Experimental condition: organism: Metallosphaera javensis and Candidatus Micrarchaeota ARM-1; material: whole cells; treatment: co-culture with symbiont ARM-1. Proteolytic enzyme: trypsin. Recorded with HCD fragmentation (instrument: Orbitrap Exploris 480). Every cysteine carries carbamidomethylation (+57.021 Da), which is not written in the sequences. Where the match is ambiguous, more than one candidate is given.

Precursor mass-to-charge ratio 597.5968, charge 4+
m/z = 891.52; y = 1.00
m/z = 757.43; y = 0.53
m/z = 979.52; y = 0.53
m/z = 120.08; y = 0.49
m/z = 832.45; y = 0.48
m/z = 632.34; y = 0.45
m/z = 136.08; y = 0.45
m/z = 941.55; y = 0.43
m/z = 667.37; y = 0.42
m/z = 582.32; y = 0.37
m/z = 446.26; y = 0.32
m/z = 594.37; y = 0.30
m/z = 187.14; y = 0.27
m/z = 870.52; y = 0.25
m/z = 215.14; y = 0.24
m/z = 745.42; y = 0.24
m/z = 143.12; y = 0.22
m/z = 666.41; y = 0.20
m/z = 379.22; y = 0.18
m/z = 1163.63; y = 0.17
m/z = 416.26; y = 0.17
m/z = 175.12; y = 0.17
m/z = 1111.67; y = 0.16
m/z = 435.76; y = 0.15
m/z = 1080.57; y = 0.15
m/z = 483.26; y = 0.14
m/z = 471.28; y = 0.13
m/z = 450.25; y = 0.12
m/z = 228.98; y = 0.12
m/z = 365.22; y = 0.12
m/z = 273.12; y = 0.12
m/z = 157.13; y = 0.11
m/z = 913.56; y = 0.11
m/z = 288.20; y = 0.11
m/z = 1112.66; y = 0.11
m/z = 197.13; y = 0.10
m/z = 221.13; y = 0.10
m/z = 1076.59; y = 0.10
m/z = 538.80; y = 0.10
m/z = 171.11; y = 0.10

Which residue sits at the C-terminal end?
Arginine, R.

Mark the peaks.
* 175.12 = y1
* 288.20 = y2
* 416.26 = y4
* 666.41 = y6
* 891.52 = y8
* 446.26 = y8^2
* 1076.59 = y10
* 538.80 = y10^2
* 1163.63 = y11
* 582.32 = y11^2
* 667.37 = y13^2
* 594.37 = b5
* 757.43 = b6
* 379.22 = b6^2
* 870.52 = b7
* 435.76 = b7^2
* 941.55 = b8
* 471.28 = b8^2
* 1111.67 = b10
* 120.08 = b2-NH3^2
* 913.56 = a8
* 143.12 = internal LG-CO
* 171.11 = internal LG
* 273.12 = internal SGQ
* 450.25 = internal QHIA
* 136.08 = immonium Y

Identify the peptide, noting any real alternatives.
VRPQLYIALGISGQPQHIAGIR - very high

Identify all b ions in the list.
b5, b6, b7, b8 and b10.

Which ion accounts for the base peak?
That's y8 at m/z 891.52, in other words the last 8 residues (PQHIAGIR), charge 1+.

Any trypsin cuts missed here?
None.

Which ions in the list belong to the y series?
y1, y2, y4, y6, y8, y10, y11 and y13.